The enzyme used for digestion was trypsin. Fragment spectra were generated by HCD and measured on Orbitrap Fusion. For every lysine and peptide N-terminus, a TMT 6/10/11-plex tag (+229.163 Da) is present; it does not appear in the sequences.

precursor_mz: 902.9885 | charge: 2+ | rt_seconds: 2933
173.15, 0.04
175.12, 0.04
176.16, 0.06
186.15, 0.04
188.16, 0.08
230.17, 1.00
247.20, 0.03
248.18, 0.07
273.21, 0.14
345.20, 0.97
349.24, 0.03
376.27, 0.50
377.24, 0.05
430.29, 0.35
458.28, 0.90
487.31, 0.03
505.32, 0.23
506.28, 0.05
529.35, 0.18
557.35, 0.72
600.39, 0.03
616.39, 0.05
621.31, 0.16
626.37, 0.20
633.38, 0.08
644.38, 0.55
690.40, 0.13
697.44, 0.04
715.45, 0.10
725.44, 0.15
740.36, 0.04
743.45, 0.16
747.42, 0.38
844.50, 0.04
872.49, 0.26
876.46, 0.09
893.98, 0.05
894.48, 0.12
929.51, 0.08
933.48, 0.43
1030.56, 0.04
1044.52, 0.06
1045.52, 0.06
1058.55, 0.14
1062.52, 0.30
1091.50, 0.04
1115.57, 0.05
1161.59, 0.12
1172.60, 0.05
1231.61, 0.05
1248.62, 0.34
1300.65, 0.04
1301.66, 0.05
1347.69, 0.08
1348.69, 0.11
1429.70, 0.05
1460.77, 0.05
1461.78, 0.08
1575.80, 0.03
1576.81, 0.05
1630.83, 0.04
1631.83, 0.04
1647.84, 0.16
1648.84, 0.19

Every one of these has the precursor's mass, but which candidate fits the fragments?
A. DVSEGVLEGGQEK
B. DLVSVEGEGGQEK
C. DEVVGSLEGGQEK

Answer: B

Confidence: 0.99
Fragment annotation: [(230.17, "intact tag"), (345.20, "b1"), (376.27, "y1"), (430.29, "a2"), (458.28, "b2"), (487.31, "y2-H2O"), (505.32, "y2"), (529.35, "a3"), (557.35, "b3"), (616.39, "a4"), (626.37, "b4-H2O"), (633.38, "y3"), (644.38, "b4"), (690.40, "y4"), (715.45, "a5"), (725.44, "b5-H2O"), (743.45, "b5"), (747.42, "y5"), (844.50, "a6"), (872.49, "b6"), (876.46, "y6"), (893.98, "parent-H2O(2+)"), (929.51, "b7"), (933.48, "y7"), (1030.56, "a8"), (1044.52, "y8-H2O"), (1045.52, "y8-H2O 13C"), (1058.55, "b8"), (1062.52, "y8"), (1115.57, "b9"), (1161.59, "y9"), (1172.60, "b10"), (1248.62, "y10"), (1300.65, "b11"), (1301.66, "b11 13C"), (1347.69, "y11"), (1348.69, "y11 13C"), (1429.70, "b12"), (1460.77, "y12"), (1461.78, "y12 13C")]